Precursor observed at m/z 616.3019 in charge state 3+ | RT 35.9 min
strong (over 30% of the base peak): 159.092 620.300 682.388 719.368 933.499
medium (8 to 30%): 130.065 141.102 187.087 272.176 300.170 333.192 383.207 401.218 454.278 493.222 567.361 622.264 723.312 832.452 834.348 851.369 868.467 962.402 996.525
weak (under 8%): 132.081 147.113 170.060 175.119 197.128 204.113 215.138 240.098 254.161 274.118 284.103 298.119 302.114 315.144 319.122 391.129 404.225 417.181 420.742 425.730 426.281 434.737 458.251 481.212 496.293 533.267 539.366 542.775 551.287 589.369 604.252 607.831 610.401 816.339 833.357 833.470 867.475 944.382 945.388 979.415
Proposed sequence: RPTVLDWQQTEC(+57.02)WK (prob. 0.99)
Mods: carbamidomethylation on C12 | Elemental formula: C82H123N23O24S | Error: +0.4 ppm | Matched intensity: 50% | Cleavages seen: 11 of 13 | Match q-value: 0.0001 | Species: Mus musculus
Interpreted peaks: y1 at 147.11, imm(W) at 159.09, b2 at 254.16, internal DW-28 at 274.12, internal DW at 302.11, internal WQ at 315.14, y2 at 333.19, internal TEC(+57.02) at 391.13, y6-18(2+) at 417.18, b7-18(2+) at 425.73, a4 at 426.28, b7(2+) at 434.74, b4 at 454.28, y7-18(2+) at 481.21, y3 at 493.22, a5 at 539.37, b5 at 567.36, y4-18 at 604.25, y4 at 622.26, b6 at 682.39, y5 at 723.31, y6-18 at 833.36, y6-17 at 834.35, y6 at 851.37, b7 at 868.47, y7-17 at 962.40, b8 at 996.53
Probable co-eluting peptide: LWTLVSEQTR [z=2] - y1 at 175.12, b2 at 300.17, b3 at 401.22, y3 at 404.23, y4 at 533.27, y5 at 620.30, y6 at 719.37, y7 at 832.45, y8 at 933.50

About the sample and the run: Taxon: Mus musculus. Sample details: strain: B16F10; material: cells; genotype: stable expression of TurboID-MFN2; extract: streptavidin pull-down of biotinylated proteins. The digest was prepared with trypsin. The peptide ions were fragmented by HCD; the mass spectrometer was Q Exactive.